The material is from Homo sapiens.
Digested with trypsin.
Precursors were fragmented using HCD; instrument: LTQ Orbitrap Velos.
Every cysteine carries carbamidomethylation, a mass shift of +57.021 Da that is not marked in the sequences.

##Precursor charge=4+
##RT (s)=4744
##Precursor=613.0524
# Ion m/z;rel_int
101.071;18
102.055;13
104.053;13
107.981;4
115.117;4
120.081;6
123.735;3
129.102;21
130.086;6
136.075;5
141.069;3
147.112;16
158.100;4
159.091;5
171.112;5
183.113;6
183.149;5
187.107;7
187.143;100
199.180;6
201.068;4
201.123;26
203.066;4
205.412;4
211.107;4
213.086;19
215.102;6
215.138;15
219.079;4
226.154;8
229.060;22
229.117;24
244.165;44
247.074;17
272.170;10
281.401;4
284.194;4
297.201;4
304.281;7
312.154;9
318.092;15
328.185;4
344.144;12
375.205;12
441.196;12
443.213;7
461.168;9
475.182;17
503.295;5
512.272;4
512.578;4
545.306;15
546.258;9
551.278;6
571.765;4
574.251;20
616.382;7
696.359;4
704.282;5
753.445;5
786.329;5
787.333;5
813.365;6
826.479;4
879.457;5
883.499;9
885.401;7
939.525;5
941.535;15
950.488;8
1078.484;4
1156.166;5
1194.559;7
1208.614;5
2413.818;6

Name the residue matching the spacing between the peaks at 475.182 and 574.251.
A gap of 99.069 fits valine (V), residue mass 99.068.

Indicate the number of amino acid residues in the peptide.
A total of 21 residues.

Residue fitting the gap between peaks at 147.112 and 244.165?
The step is 97.053; proline (P) has residue mass 97.053 and matches it.

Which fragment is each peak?
Imm-Q = 101.071; Imm-E = 102.055; Imm-M = 104.053; y(1)-H2O = 129.102; y(1)-NH3 = 130.086; y(1) = 147.112; Imm-W = 159.091; a(2) = 219.079; y(2)-H2O = 226.154; b(2)-H2O = 229.060; y(2) = 244.165; b(2) = 247.074; internal DVP = 312.154; internal IDV = 328.185; internal DID = 344.144; y(3) = 375.205; internal PDVE = 441.196; internal DIDV = 443.213; b(4) = 475.182; y(4) = 503.295; a(5) = 546.258; b(5) = 574.251; y(5) = 616.382; y(6) = 753.445; b(7) = 786.329; b(8) = 885.401; y(7) = 939.525; y(10) = 1208.614

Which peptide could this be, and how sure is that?
MDIDVPDVEVQGPDWHLKMPK
Confidence in the match: 0.99
Close rivals: none in contention
Another precursor seems to contribute: TLSDDLDEAAKEFQEK, charge 3, m/z 613.63; its peaks: b(2) = 215.138; y(4) = 551.278; y(7) = 879.457; y(8) = 950.488; y(10) = 1194.559